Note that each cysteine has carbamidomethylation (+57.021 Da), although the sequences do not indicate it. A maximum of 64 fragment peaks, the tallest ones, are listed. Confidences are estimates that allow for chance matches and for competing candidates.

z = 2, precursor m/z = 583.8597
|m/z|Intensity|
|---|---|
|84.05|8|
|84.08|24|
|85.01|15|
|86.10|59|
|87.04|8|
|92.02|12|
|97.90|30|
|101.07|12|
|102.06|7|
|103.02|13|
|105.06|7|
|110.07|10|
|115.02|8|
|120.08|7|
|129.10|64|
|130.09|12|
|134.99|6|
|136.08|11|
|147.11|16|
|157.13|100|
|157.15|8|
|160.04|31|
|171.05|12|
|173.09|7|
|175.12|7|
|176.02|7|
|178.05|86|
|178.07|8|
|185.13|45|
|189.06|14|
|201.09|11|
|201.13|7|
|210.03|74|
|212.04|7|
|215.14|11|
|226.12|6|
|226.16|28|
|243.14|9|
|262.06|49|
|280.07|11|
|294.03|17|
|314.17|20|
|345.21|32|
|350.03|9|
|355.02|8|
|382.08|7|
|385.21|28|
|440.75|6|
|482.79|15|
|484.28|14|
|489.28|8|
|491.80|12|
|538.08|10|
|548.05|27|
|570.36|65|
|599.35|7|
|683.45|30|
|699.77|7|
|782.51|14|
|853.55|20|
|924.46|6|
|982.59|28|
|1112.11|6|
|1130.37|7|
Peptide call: AIEAVLPKPTK (very high)
Mods: none; Chemical formula: C54H95N13O15; Precursor error: -1.9 ppm; Cleavages seen: 7 of 10; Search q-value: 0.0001; Protein match: Chaperone protein dnaJ 2 (ATJ2, P42825); Taxon: Arabidopsis thaliana; Neutral mass: 1165.705 Da; Residues the ladder does not order: A1-I2, P7-K8, P9-T10
Ion assignments: a2+ = 157.13; y5+ = 570.36; y1-H2O+ = 129.10; immonium L/I = 86.10; b2+ = 185.13; y3+ = 345.21; y6+ = 683.45; b4+ = 385.21; int. PK = 226.16; y9+ = 982.59; immonium K-NH3 = 84.08; b3+ = 314.17; y8+ = 853.55; y1+ = 147.11; y9-H2O++ = 482.79; y7+ = 782.51; b5+ = 484.28; y1-NH3+ = 130.09; y9++ = 491.80; int. EA = 201.09; int. IE-CO = 215.14; int. IE = 243.14; immonium E-H2O = 84.05; int. EA-CO = 173.09; immonium E = 102.06

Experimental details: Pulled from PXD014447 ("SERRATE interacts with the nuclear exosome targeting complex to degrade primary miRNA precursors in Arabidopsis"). The specimen is from Arabidopsis thaliana. The protein sample was treated with trypsin for digestion. Acquired on Q Exactive.